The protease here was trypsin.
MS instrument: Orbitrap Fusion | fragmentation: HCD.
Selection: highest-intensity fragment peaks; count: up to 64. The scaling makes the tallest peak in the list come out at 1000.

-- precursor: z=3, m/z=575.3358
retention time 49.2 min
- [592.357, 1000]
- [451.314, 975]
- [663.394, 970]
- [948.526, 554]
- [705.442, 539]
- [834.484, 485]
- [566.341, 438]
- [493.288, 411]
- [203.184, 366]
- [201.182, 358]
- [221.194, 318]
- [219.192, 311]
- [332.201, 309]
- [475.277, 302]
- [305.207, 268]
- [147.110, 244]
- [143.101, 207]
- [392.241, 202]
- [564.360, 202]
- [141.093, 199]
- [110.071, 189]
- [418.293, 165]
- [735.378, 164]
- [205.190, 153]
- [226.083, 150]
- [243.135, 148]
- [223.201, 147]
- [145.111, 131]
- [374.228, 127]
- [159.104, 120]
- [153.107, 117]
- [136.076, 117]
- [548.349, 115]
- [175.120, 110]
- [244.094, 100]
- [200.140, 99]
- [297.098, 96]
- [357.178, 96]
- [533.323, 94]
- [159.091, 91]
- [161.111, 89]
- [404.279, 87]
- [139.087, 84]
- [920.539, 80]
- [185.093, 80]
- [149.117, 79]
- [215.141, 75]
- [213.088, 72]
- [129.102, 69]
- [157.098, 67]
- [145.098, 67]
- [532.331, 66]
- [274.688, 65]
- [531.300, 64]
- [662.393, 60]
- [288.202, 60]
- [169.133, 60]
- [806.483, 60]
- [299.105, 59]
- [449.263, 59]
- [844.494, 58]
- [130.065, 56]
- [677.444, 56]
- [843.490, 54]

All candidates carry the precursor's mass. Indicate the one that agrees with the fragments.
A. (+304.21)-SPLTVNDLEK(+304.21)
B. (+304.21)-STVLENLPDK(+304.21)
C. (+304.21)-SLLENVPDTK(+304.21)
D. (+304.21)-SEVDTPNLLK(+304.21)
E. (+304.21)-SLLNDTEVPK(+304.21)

B, sequence (+304.21)-STVLENLPDK(+304.21). Totals of matched b and y ions: 2 for A, 10 for B, 2 for C, 3 for D and 4 for E.

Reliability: 99%
Assigned peaks: 243.14 (LE internal) | 332.20 (y3++) | 357.18 (LEN internal) | 392.24 (b1+) | 451.31 (y1+) | 475.28 (b2-H2O+) | 493.29 (b2+) | 564.36 (a3+) | 566.34 (y2+) | 592.36 (b3+) | 663.39 (y3+) | 677.44 (a4+) | 705.44 (b4+) | 806.48 (a5+) | 834.48 (b5+) | 948.53 (b6+)